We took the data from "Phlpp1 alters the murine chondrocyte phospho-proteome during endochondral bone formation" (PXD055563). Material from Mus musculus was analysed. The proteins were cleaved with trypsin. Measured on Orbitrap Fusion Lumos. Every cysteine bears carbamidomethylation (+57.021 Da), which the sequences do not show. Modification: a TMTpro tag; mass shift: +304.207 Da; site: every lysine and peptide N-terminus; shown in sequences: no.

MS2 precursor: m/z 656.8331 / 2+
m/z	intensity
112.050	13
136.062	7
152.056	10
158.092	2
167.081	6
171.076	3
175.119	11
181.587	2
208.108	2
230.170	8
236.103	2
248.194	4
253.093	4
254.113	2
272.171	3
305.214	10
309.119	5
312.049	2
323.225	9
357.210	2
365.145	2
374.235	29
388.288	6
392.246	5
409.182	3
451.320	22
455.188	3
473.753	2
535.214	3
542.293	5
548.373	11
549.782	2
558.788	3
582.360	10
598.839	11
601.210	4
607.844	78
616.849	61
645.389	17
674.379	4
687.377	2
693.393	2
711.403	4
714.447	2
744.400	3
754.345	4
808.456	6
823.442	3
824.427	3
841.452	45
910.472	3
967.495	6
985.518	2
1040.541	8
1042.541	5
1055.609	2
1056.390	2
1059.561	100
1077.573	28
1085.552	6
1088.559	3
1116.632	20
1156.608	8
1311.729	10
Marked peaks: 158.092 is y1-NH3, 175.119 is y1, 305.214 is intact tag, 542.293 is y5-NH3, 607.844 is parent-H3PO4++, 687.377 is y6, 744.400 is y7, 754.345 is b4, 823.442 is y8-H2O, 824.427 is y8-NH3, 841.452 is y8
Possible peptides:
* S[+79.9663]PGQPSSLR, very high, 99%
Chemical formula: C46[13C]7H91N14[15N]2O20P; Precursor error: +0.6 ppm; Cleavages seen: 5 of 8; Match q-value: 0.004; Source protein: KICSTOR complex protein SZT2 (Szt2, A2A9C3); Location: 1650-1658; Organism: Mus musculus; Residues whose order the peaks leave open: P5-L8